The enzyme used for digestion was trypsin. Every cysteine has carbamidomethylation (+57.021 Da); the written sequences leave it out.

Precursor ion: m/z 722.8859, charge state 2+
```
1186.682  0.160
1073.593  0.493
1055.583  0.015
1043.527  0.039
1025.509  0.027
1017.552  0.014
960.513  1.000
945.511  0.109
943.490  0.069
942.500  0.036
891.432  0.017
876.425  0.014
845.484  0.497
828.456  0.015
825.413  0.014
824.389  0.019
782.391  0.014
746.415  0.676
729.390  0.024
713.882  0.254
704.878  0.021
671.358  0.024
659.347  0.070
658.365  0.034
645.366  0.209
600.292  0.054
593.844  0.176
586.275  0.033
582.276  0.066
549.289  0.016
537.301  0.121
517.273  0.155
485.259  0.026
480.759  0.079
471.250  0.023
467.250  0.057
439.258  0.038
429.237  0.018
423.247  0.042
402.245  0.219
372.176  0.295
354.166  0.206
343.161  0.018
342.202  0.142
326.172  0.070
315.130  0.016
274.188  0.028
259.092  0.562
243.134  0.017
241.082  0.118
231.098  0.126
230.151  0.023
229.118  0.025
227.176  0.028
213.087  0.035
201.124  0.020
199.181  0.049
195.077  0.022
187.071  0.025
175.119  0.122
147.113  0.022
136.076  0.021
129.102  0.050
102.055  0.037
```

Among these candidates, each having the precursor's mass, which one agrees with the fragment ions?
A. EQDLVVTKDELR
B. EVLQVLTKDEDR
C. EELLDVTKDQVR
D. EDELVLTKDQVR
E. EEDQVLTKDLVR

C, which is EELLDVTKDQVR.

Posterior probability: 0.99
Fragment assignments:
y8: 960.513
y6: 746.415
b2: 259.092
y7: 845.484
y9: 1073.593
b3: 372.176
p-H2O^2+: 713.882
y3: 402.245
y5: 645.366
b3-H2O: 354.166
y10^2+: 593.844
y10: 1186.682
y4: 517.273
int LLD: 342.202
a2: 231.098
y1: 175.119
y9^2+: 537.301
b2-H2O: 241.082
y8^2+: 480.759
y8-NH3: 943.490
b5-H2O: 582.276
b4-H2O: 467.250
b5: 600.292
int LL-CO: 199.181
y7^2+: 423.247
b9: 1043.527
a1: 102.055
y8-H2O: 942.500
y11^2+: 658.365
int LL: 227.176
y2: 274.188
b9-H2O: 1025.509
b4: 485.259
int LD: 229.118
y6-NH3: 729.390
int TK: 230.151
int VT: 201.124
int DQV: 343.161
int LDVT: 429.237
int EL: 243.134
y7-NH3: 828.456
y9-H2O: 1055.583
b7-H2O: 782.391